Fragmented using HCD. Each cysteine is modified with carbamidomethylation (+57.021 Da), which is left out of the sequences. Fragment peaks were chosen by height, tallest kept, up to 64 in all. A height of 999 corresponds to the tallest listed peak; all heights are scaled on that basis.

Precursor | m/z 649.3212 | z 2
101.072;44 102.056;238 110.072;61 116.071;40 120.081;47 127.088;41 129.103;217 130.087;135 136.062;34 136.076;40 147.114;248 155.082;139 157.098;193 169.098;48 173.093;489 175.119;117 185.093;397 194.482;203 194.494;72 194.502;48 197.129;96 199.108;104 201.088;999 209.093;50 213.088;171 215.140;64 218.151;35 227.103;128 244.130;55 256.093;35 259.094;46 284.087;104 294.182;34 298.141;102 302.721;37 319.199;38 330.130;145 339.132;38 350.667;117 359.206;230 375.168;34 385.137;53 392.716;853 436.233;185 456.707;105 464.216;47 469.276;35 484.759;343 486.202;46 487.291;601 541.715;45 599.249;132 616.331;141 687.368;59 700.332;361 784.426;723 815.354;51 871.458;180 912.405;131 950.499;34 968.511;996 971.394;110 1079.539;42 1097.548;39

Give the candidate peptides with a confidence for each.
AEEPSPAEPATAK [very strong, 99%]

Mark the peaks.
102.056 [immonium E]; 129.103 [y1-18]; 130.087 [y1-17]; 147.114 [y1]; 157.098 [int. PS-28]; 169.098 [int. PA]; 173.093 [a2]; 185.093 [int. PS]; 199.108 [int. EP-28]; 201.088 [b2]; 209.093 [int. EP-18]; 218.151 [y2]; 227.103 [int. EP]; 244.130 [int. ATA]; 259.094 [int. EE]; 298.141 [int. PAE]; 319.199 [y3]; 330.130 [b3]; 392.716 [y8(2+)]; 436.233 [y9(2+)]; 469.276 [y5-18]; 484.759 [y10(2+)]; 487.291 [y5]; 616.331 [y6]; 687.368 [y7]; 784.426 [y8]; 871.458 [y9]; 950.499 [y10-18]; 968.511 [y10]; 1079.539 [y11-18]; 1097.548 [y11]

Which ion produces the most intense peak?
The peak at m/z 201.088 is b2: the first 2 residues (AE), charge 1+.

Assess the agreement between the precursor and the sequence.
With a calculated m/z of 649.3172, the error comes to +6.2 ppm.

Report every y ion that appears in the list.
y1, y2, y3, y5, y6, y7, y8, y9, y10 and y11.